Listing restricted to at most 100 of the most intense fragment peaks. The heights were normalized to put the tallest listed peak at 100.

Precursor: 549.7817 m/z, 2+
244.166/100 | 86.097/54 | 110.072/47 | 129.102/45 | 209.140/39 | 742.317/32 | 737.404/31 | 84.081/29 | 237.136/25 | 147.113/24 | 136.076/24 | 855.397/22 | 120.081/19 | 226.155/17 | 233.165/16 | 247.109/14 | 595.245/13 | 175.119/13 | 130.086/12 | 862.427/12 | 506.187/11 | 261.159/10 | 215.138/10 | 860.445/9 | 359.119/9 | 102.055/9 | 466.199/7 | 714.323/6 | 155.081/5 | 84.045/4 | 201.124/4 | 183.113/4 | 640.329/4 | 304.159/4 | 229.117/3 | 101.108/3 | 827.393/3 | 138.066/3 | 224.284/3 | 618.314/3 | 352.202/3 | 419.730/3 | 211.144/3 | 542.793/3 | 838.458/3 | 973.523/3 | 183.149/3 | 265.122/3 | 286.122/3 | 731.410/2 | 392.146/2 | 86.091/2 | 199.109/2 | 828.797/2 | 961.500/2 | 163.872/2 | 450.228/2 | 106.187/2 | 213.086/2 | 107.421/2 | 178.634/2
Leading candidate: HVNDEFLPK
How sure: confident, 99%
Modified residues: none
Chemical formula: C50H75N13O15
Monoisotopic mass: 1097.5506 Da
Error: -1.6 ppm
Matched intensity: 76%
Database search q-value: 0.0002
From protein: alpha-amylase (SMACR_03618, A0A8S9A1M9)
Species: Sordaria macrospora
Neutral mass: 1097.549 Da
Ions assigned: y1+ = 147.11, y2+ = 244.17, y7+ = 862.43, y8+ = 961.50, b2+ = 237.14, b4+ = 466.20, b5+ = 595.25, b6+ = 742.32, b7+ = 855.40, y1-H2O+ = 129.10, y1-NH3+ = 130.09, y2-H2O+ = 226.16, a2+ = 209.14, a6+ = 714.32, internal LP-CO = 183.15, internal LP = 211.14, internal FL-CO = 233.17, internal FL = 261.16, internal NDE = 359.12, internal DEF = 392.15, internal NDEF = 506.19, E-H2O immonium = 84.05, K-NH3 immonium = 84.08, L/I immonium = 86.10, K immonium = 101.11, E immonium = 102.06, H immonium = 110.07, F immonium = 120.08

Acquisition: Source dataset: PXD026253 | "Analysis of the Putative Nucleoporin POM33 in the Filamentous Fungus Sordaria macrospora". The analysed material came from Sordaria macrospora. The sample: material: mycelium; medium: biomalt maize medium (BMM), liquid; time: 3 days growth; extract: anti-TagRFP-T pulldown, in-gel tryptic digest. Protein digestion was performed with trypsin. The instrument in this experiment was Q Exactive HF. Fragment peaks have been charge-reduced to 1+ wherever their charge could be determined.